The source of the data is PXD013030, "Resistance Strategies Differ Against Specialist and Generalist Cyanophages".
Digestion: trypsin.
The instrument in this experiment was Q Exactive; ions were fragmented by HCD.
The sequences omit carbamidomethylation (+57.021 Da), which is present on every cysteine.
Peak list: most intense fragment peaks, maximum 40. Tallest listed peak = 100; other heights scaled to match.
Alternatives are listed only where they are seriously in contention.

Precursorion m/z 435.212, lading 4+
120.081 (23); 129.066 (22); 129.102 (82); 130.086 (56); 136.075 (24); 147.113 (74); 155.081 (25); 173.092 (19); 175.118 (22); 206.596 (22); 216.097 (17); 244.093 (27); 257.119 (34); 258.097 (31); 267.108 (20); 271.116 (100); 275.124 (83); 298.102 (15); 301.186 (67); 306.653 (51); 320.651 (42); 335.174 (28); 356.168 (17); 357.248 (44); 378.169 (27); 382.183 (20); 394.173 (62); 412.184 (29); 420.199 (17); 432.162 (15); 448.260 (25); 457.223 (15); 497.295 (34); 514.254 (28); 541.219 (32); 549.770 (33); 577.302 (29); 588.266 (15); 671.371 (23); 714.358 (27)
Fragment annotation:
  129.066 int(AG)
  129.102 y1-H2O+
  130.086 y1-NH3+
  147.113 y1+
  206.596 b3++
  267.108 int(HE)
  271.116 b4++
  275.124 b2+
  320.651 b5++
  335.174 y3+
  356.168 b6++
  394.173 b3-H2O+
  412.184 b3+
  420.199 b8++
  448.260 y4+
  514.254 y10++
  541.219 b4+
  549.770 y11++
  577.302 y5+
  714.358 y6+
Best candidate: HHHEVAGAGQHELGMK
Reliability: very strong, 99%
Mods: none; Elemental formula: C73H112N26O22S; Calculated mass: 1736.8165 Da; Share of listed intensity explained: 60%; Backbone bonds with an ion: 11 of 15; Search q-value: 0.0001